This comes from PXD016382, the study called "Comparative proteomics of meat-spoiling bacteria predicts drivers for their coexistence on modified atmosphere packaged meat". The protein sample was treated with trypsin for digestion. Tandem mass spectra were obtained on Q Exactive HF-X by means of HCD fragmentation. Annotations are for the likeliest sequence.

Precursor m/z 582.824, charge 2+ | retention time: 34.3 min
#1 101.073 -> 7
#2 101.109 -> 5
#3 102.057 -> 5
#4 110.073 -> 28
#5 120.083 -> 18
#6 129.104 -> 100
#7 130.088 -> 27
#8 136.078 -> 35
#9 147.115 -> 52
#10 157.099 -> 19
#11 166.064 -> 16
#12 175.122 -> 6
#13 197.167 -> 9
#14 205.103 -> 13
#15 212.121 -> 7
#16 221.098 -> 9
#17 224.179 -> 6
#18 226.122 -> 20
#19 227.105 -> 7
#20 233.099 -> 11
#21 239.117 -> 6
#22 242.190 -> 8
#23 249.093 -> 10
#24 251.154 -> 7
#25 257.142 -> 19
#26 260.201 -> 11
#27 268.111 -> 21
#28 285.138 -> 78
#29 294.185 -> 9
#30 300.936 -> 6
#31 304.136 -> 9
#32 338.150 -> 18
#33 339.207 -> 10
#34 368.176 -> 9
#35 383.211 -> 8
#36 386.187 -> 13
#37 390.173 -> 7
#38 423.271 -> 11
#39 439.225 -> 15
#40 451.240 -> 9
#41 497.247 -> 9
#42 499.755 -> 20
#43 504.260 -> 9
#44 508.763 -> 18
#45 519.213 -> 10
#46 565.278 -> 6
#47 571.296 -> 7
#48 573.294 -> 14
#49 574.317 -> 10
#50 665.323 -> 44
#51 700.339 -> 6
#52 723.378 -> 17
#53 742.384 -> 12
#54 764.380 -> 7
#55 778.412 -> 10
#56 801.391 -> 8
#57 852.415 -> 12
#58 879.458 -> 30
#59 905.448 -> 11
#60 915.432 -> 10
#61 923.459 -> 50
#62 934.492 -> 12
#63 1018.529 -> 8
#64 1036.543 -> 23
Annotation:
147.12,y1 +K
260.20,y2 +L
423.27,y3 +Y
723.38,y7
852.42,y8 +E
923.46,y9 +A
1036.54,y10 +L
242.19,b2 +KL
742.38,b8
905.45,b9 +Y
1018.53,b10 +L
129.10,y1-H2O
130.09,y1-NH3
224.18,b2-H2O
101.11,a1
574.32,prec-NH3++
102.06,immonium E
136.08,immonium Y
Proposed sequence: KLAEGAGDYLK
Assignment confidence: secure, 99%
Alternatives: nothing close
Modified residues: none; Molecular formula: C52H85N13O17; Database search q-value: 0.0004; Observed mass: 1163.633 Da; Cleavage: one end was not made by the enzyme